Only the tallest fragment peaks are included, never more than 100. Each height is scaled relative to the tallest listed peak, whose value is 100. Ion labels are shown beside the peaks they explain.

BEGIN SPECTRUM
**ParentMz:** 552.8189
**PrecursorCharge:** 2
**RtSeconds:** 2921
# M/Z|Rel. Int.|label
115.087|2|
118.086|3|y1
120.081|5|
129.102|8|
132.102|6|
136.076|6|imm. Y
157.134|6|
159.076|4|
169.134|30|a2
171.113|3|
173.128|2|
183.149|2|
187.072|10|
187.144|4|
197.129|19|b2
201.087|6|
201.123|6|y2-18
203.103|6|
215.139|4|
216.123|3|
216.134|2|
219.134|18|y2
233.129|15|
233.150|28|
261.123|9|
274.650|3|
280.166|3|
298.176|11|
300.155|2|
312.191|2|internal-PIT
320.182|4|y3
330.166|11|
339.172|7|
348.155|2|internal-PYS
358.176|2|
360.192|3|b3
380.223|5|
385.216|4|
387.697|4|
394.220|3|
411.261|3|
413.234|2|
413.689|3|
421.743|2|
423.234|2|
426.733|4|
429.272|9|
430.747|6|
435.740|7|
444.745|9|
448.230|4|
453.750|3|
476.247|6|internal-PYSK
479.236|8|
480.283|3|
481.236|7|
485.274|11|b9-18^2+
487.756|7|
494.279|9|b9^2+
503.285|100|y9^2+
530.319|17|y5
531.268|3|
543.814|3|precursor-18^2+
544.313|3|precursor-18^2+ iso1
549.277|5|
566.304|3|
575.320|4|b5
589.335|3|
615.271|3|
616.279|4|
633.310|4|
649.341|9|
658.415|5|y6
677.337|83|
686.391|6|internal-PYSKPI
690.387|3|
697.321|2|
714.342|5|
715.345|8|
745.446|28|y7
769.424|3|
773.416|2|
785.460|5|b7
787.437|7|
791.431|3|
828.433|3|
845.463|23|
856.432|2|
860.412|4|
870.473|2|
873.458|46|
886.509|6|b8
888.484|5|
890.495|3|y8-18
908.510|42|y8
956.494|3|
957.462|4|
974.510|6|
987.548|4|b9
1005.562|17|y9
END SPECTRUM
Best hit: VPYSKPITTV
Estimated probability: 0.99
Modified residues: none
Monoisotopic mass: 1103.6227 Da
Explained intensity: 42%
Bond coverage: 8 of 9
Taxon: Homo sapiens
Stretches of unproven order: P6-I7
Likely also present: RYQTQPVTL [z=2] - y1 132.10, y2 233.15, y4 429.27, b3 448.23, b4 549.28, b5 677.34, b7 873.46, b8 974.51

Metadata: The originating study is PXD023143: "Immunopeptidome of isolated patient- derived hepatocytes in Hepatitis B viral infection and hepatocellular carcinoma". The sample derives from Homo sapiens. Conditions of this sample: extract: HLA-I bound peptides (immunoprecipitation). Measurement was carried out with no protease digestion. The mass spectrometer used was Orbitrap Fusion Lumos, with HCD as the fragmentation method.